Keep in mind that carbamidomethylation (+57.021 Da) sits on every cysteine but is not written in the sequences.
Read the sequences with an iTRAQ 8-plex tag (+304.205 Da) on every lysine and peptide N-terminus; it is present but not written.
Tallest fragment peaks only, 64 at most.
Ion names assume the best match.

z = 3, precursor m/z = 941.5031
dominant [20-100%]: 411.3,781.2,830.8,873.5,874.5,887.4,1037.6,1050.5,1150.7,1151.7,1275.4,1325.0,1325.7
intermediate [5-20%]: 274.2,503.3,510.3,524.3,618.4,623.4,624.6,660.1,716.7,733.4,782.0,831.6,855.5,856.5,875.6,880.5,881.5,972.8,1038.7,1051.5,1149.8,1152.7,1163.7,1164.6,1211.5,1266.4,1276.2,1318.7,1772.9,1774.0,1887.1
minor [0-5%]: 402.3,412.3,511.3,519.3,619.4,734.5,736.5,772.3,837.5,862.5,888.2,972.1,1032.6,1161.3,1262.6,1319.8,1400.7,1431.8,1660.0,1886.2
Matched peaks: 274.2: y2 +VR, 402.3: y3 +Q, 503.3: y4 +T, 618.4: y5 +D, 733.4: y6 +D, 880.5: y7 +M[Oxidation], 1050.5: y9 +LG, 1163.7: y10 +I, 1262.6: y11 +V, 519.3: b2 +TL, 1037.6: b7, 1150.7: b8 +L, 1318.7: b10 +PA, 660.1: b10++, 1431.8: b11 +L, 716.7: b11++, 781.2: b12++ +E, 1660.0: b13 +V, 830.8: b13++, 1772.9: b14 +I, 887.4: b14++, 1886.2: b15 +L, 972.1: b16++ +G, 1275.4: b21++, 1325.0: b22++ +V, 862.5: y7-H2O, 1032.6: y9-H2O, 1266.4: b21-H2O++, 619.4: y5 13C, 734.5: y6 13C, 881.5: y7 13C, 1038.7: b7 13C, 1051.5: y9 13C, 1151.7: b8 13C, 1164.6: y10 13C, 1319.8: b10 13C, 1774.0: b14 13C
Rank 1: TLSNM[Oxidation]GILPALEVILGM[Oxidation]DDTQVR (0.99)
Mods: oxidation on M5 and oxidation on M17
Formula: C114[13C]7H208N31[15N]O40S2
Explained intensity: 63%
Cleavages seen: 16 of 22
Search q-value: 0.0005
Observed mass: 2821.487 Da

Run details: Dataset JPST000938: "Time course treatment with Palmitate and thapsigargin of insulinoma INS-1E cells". The specimen is from Rattus rattus. Experimental condition: material: INS-1E insulinoma cells; strain: INS-1E. Protease for the digest: trypsin. Instrument: LTQ Orbitrap Velos; fragmentation: CID. MS2 resolution: low (0.5 m/z tolerance).